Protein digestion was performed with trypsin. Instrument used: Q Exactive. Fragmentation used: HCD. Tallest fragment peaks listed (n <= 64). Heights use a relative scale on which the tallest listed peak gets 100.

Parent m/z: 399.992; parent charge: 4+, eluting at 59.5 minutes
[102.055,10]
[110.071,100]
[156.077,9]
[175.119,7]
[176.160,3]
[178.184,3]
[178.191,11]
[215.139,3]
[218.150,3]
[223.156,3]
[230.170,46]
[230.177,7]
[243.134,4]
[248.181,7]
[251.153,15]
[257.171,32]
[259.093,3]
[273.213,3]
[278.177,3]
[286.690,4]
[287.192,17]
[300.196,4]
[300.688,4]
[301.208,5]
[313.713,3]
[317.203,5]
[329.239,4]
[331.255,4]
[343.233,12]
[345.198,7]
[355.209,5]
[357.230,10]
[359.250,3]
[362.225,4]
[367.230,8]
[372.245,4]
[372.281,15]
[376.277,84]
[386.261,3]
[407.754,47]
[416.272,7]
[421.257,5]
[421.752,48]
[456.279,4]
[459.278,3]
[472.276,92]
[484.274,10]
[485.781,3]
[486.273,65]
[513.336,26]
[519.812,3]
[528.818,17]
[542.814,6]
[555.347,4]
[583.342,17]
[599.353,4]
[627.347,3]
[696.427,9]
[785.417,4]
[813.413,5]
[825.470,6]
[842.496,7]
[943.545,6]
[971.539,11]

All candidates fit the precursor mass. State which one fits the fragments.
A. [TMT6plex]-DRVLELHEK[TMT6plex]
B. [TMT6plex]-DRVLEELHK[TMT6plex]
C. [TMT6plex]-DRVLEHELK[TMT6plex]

Option: B; peptide: [TMT6plex]-DRVLEELHK[TMT6plex].

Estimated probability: 0.99
Ion assignments:
ion	m/z
Imm-H	110.071
y1	376.277
b6++	486.273
b5++	421.752
tag ion	230.170
y2++	257.171
y2	513.336
b3-NH3	583.342
b2++	251.153
b6	971.539
b2-NH3	484.274
b4++	357.230
Imm-E	102.055
b4-NH3	696.427
b1	345.198
b5	842.496
b7++	542.814
a6	943.545
b5-NH3	825.470
a1	317.203
int LE	243.134
b3++	300.688
int EE	259.093
y1-NH3	359.250
int LE-CO	215.139
y3++	313.713